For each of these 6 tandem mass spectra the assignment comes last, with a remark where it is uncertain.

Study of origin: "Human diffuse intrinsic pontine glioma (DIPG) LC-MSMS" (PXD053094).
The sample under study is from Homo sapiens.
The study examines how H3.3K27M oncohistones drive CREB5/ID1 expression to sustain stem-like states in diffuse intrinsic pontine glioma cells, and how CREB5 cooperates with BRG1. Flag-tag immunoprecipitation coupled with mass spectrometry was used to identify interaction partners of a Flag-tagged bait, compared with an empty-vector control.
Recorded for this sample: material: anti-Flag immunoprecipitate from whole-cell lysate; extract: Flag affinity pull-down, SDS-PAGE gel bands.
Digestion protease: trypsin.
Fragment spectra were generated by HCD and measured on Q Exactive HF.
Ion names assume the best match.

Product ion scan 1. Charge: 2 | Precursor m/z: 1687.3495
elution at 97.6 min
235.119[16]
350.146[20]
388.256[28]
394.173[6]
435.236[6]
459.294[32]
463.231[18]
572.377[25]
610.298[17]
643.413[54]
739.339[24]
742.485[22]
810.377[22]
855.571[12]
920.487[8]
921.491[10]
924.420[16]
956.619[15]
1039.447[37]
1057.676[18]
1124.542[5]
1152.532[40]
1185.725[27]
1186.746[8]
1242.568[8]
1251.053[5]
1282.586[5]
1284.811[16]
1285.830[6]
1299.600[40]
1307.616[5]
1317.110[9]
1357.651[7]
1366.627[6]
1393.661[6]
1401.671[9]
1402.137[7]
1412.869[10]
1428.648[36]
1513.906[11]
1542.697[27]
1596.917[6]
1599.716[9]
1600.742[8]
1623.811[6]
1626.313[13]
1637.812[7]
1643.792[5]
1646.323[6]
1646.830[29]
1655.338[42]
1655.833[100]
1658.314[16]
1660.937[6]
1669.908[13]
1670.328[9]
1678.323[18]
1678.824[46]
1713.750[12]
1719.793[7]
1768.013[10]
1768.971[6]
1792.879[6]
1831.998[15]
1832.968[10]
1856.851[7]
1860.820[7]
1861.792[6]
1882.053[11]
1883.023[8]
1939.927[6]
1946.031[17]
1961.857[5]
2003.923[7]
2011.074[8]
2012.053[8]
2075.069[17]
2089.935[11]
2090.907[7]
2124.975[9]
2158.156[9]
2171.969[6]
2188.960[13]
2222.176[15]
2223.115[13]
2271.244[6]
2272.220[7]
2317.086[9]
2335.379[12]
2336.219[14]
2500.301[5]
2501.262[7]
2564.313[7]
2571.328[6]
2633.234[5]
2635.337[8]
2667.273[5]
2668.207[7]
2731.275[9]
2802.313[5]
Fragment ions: {"y(4)": 388.256, "y(5) +A": 459.294, "y(6) +L": 572.377, "y(7) +A": 643.413, "y(8) +V": 742.485, "y(9) +L": 855.571, "y(10) +T": 956.619, "y(11) +T": 1057.676, "y(12) +Q": 1185.725, "y(13) +V": 1284.811, "y(14) +Q": 1412.869, "y(15) +T": 1513.906, "y(16) +M[+15.9949]": 1660.937, "y(18) +GN": 1831.998, "y(19) +N": 1946.031, "y(20) +E": 2075.069, "y(21) +F": 2222.176, "y(24) +NDL": 2564.313, "y(25) +A": 2635.337, "b(2) +PH": 235.119, "b(3) +D": 350.146, "b(4) +I": 463.231, "b(5) +F": 610.298, "b(6) +E": 739.339, "b(7) +A": 810.377, "b(8) +N": 924.420, "b(9) +D": 1039.447, "b(10) +L": 1152.532, "b(11) +F": 1299.600, "b(12) +E": 1428.648, "b(13) +N": 1542.697, "b(14) +G": 1599.716, "b(15) +N": 1713.750, "b(16) +M[+15.9949]": 1860.820, "b(17) +T": 1961.857, "b(19) +QV": 2188.960, "b(24)": 2731.275, "b(25) +A": 2802.313, "b(25)^2": 1401.671, "y(19)-CH4SO": 1882.053, "y(21)-CH4SO": 2158.156, "y(22)-CH4SO": 2271.244, "y(24)-CH4SO": 2500.301, "b(11)-NH3": 1282.586, "b(19)-CH4SO": 2124.975, "b(19)-NH3": 2171.969, "b(22)-H2O^2": 1251.053, "b(23)-H2O^2": 1307.616, "b(24)-CH4SO": 2667.273, "a(4)": 435.236, "a(10)": 1124.542, "prec-CH4SO^2": 1655.338, "prec-H2O^2": 1678.323, "prec-NH3^2": 1678.824, "prec-CH4SO^2 isotope": 1655.833}
Plausible peptides:
1) PHDIFEANDLFENGNM[+15.9949]TQVQTTLVALAGLAK, probability 99%
Mass error: +5.5 ppm | Bonds covered: 26 of 30 | Precursor neutral mass: 3372.684 Da

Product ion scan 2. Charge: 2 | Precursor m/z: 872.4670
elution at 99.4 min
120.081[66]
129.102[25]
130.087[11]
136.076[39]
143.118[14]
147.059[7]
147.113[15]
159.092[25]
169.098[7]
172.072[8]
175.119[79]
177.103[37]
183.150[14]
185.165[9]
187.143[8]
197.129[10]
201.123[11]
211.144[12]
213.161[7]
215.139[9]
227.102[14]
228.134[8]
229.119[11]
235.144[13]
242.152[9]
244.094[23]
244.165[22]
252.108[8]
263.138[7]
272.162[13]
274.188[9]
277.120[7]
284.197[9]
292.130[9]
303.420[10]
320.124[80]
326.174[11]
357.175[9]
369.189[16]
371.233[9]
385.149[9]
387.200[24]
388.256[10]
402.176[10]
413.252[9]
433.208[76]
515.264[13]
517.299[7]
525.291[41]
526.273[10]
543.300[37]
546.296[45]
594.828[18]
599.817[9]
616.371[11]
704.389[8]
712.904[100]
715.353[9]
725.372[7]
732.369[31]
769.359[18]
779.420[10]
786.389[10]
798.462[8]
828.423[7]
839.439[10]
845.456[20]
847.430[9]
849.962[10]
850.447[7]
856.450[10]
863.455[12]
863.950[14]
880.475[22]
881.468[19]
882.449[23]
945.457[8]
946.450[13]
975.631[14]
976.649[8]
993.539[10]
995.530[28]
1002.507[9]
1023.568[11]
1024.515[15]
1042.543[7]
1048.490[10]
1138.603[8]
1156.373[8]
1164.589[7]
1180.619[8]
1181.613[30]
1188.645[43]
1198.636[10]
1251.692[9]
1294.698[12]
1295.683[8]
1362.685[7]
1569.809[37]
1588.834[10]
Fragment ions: {"y(1) +R": 175.119, "y(3) +PD": 387.200, "y(4) +R": 543.300, "y(6) +QD": 786.389, "y(9) +WLI": 1198.636, "y(9)^2": 599.817, "y(11)^2 +LL": 712.904, "b(2) +[+57.0215]-FD": 320.124, "b(3) +L": 433.208, "b(4) +L": 546.296, "b(5) +W": 732.369, "b(6) +L": 845.456, "b(12)": 1569.809, "y(3)-H2O": 369.189, "y(4)-H2O": 525.291, "y(4)-NH3": 526.273, "y(6)-NH3": 769.359, "y(7)-H2O": 881.468, "y(7)-NH3": 882.449, "y(8)-NH3": 995.530, "y(9)-H2O": 1180.619, "y(9)-NH3": 1181.613, "y(10)-NH3": 1294.698, "y(11)-NH3^2": 704.389, "a(1)": 177.103, "a(2)": 292.130, "prec-H2O^2": 863.455, "prec-NH3^2": 863.950, "int DL-CO": 201.123, "int DL": 229.119, "int IQ": 242.152, "int QD": 244.094, "int IQD": 357.175, "int LLW": 413.252, "immonium F": 120.081, "immonium W": 159.092}
Plausible peptides:
1) [+57.0215]-FDLLWLIQDRPDR, probability 70%
2) another sequence or form, probability 30%
Precursor neutral mass: 1742.919 Da

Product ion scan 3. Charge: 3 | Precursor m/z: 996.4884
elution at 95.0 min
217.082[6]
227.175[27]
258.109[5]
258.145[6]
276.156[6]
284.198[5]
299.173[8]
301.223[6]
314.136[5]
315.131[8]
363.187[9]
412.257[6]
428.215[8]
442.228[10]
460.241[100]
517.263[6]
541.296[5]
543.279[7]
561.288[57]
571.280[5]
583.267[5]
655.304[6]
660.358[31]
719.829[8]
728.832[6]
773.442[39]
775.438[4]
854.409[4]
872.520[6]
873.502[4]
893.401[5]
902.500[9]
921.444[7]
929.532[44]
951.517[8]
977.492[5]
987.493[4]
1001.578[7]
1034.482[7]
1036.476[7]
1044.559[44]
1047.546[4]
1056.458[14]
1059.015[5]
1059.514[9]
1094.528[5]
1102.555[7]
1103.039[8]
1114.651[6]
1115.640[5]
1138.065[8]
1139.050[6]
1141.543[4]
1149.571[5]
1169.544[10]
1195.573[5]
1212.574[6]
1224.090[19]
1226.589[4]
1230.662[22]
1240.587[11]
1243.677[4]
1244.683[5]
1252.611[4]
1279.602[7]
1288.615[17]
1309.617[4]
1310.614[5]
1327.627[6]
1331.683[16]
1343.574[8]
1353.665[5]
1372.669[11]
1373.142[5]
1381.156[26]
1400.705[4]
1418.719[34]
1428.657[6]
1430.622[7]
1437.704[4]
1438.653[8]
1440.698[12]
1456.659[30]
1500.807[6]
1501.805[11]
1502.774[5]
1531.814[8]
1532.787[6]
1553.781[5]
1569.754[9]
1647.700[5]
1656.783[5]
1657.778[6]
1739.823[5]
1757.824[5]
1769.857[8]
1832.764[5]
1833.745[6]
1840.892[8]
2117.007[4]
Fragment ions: {"y(2) +EK": 276.156, "y(3) +S": 363.187, "y(4) +P": 460.241, "y(5) +T": 561.288, "y(6) +V": 660.358, "y(7) +I": 773.442, "y(8) +V": 872.520, "y(9) +G": 929.532, "y(10) +D": 1044.559, "y(12) +TW": 1331.683, "y(13) +S": 1418.719, "y(14) +I": 1531.814, "y(16) +SE[+21.9819]": 1769.857, "y(17) +A": 1840.892, "y(18)^2 +L": 977.492, "y(19)^2 +Y": 1059.015, "y(20)^2 +S": 1102.555, "y(21)^2 +A": 1138.065, "y(22)^2 +D": 1195.573, "y(23)^2 +G": 1224.090, "y(24)^2 +E": 1288.615, "y(26)^2 +GQ": 1381.156, "y(27)^2 +L": 1437.704, "b(2) +IL": 227.175, "b(3) +G": 284.198, "b(4) +Q": 412.257, "b(5) +E": 541.296, "b(10)": 1034.482, "b(14)": 1456.659, "b(15) +I": 1569.754, "b(16) +S": 1656.783, "b(17) +T": 1757.824, "y(2)-H2O": 258.145, "y(4)-H2O": 442.228, "y(5)-H2O": 543.279, "y(13)-H2O": 1400.705, "y(24)-H2O^2": 1279.602, "b(14)-H2O": 1438.653, "b(17)-H2O": 1739.823, "a(14)": 1428.657, "int SE": 217.082, "int QE": 258.109, "int LGQ": 299.173, "int PSE": 314.136, "int GQE": 315.131, "int LGQE": 428.215, "y(19)^2 isotope": 1059.514, "b(16) isotope": 1657.778}
Plausible peptides:
1) ILGQEGDASYLASEISTWDGVIVTPSEK with a sodium ion in place of a proton (+21.982 Da); the site is not settled, probability 90%
Precursor neutral mass: 2986.443 Da

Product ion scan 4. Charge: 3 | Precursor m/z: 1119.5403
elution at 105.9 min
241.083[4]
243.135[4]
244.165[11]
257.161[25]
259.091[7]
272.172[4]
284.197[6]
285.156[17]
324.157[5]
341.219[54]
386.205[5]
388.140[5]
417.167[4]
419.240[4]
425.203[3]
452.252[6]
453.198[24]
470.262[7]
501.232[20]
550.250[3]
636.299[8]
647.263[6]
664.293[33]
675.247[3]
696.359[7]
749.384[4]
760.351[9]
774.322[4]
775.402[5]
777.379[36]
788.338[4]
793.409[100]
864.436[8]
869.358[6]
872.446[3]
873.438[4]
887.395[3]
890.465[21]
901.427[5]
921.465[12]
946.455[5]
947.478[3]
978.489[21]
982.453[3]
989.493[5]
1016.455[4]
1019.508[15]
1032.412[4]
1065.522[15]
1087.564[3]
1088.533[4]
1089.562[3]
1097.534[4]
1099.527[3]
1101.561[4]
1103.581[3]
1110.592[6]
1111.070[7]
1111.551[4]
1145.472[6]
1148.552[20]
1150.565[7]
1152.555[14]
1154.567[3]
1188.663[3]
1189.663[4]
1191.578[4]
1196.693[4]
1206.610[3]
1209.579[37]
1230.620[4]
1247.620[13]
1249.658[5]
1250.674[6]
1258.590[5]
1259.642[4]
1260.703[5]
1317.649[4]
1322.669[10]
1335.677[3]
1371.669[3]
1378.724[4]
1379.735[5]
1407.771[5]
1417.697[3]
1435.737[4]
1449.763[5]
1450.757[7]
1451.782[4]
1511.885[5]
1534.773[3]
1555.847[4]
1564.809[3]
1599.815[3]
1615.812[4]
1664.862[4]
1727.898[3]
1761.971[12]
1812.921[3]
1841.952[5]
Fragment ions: {"y(2) +PK": 244.165, "y(3) +P": 341.219, "y(4) +E": 470.262, "y(6) +PE": 696.359, "y(7) +P": 793.409, "y(9) +GA": 921.465, "y(10) +G": 978.489, "y(11) +S": 1065.522, "y(12) +S": 1152.555, "y(13) +G": 1209.579, "y(14) +L": 1322.669, "y(15) +L": 1435.737, "b(2) +[+57.0215]-NI": 285.156, "b(3) +T": 386.205, "b(4) +D": 501.232, "b(5) +Y": 664.293, "b(6) +L": 777.379, "b(7) +I": 890.465, "b(8) +E": 1019.508, "b(9) +E": 1148.552, "b(10) +V": 1247.620, "y(4)-H2O": 452.252, "y(7)-H2O": 775.402, "y(13)-H2O": 1191.578, "b(5)-NH3": 647.263, "b(6)-NH3": 760.351, "b(7)-H2O": 872.446, "b(7)-NH3": 873.438, "a(2)": 257.161, "a(5)": 636.299, "a(6)": 749.384, "int EE-H2O": 241.083, "int IE": 243.135, "int EE": 259.091, "int LLG": 284.197, "int PPE": 324.157, "int PPEE": 453.198, "int PPEEP": 550.250}
Plausible peptides:
1) [+57.0215]-NITDYLIEEVSAEEEELLGSSGGAPPEEPPK, probability 65%
2) another sequence or form, probability 35%
Precursor neutral mass: 3355.599 Da

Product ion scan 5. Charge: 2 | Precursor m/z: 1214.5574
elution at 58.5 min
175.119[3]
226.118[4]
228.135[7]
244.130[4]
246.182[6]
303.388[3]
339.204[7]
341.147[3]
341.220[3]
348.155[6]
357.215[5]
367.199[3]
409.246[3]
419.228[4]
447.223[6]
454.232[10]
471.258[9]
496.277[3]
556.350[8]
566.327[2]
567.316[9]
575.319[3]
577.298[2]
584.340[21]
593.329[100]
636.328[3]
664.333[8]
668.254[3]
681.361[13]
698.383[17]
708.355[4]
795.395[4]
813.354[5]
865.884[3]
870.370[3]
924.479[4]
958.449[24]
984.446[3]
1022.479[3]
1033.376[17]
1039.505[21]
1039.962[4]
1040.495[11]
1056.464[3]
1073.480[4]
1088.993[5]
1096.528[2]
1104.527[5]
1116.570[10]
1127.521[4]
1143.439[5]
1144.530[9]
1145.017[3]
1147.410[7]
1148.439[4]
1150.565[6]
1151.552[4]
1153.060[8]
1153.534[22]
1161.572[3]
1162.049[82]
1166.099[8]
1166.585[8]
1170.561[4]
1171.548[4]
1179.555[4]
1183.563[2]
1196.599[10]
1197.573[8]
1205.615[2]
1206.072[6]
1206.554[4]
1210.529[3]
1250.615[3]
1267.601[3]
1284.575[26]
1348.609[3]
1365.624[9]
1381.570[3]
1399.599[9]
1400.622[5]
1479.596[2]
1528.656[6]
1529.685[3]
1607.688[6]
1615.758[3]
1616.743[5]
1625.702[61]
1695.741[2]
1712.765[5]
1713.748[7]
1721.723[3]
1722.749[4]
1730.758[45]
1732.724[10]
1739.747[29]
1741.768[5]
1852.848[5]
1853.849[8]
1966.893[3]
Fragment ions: nothing assigned
Plausible peptides: no confident match
Precursor neutral mass: 2427.100 Da

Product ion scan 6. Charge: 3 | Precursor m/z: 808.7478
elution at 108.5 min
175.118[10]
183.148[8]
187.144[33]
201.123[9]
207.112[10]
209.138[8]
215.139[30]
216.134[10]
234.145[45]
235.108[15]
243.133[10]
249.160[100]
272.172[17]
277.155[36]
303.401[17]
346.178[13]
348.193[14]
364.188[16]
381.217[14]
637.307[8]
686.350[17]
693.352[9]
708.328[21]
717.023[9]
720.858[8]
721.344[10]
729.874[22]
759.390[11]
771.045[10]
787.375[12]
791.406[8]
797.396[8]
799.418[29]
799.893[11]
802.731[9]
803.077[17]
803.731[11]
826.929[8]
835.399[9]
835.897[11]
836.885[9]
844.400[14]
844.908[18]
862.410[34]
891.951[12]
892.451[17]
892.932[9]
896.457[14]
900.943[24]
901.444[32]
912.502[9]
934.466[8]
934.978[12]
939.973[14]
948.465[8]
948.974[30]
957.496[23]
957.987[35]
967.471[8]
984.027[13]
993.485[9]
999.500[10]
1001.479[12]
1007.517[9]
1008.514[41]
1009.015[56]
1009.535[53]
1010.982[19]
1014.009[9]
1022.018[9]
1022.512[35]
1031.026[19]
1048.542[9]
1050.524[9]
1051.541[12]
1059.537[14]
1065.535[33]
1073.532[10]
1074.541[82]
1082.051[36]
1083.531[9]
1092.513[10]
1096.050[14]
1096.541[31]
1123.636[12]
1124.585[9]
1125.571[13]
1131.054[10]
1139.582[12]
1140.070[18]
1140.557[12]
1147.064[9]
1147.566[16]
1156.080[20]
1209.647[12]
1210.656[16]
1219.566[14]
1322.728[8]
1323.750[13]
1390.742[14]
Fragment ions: {"y(2) +SK": 234.145, "y(3) +F": 381.217, "y(6) +ASF": 686.350, "y(8) +LL": 912.502, "y(10) +NP": 1123.636, "y(14)^2": 787.375, "y(15)^2 +N": 844.400, "y(16)^2 +L": 900.943, "y(17)^2 +L": 957.496, "y(18)^2 +F": 1031.026, "y(19)^2 +S": 1074.541, "y(20)^2 +Y": 1156.080, "b(2) +LY": 277.155, "b(3) +S": 364.188, "y(2)-H2O": 216.134, "y(15)-H2O^2": 835.399, "y(15)-NH3^2": 835.897, "y(16)-H2O^2": 891.951, "y(16)-NH3^2": 892.451, "y(17)-NH3^2": 948.974, "y(18)-H2O^2": 1022.018, "y(18)-NH3^2": 1022.512, "y(19)-H2O^2": 1065.535, "y(20)-H2O^2": 1147.064, "y(20)-NH3^2": 1147.566, "b(3)-H2O": 346.178, "a(2)": 249.160, "prec-H2O^3": 802.731, "prec-NH3^3": 803.077, "int SFL": 348.193, "y(15)^2 isotope": 844.908, "y(16)^2 isotope": 901.444}
Plausible peptides:
1) LYSFLLNDSPLNPLLASFFSK, carrying a potassium ion in place of a proton (+37.956 Da) at an undetermined site, probability 90%
Precursor neutral mass: 2423.222 Da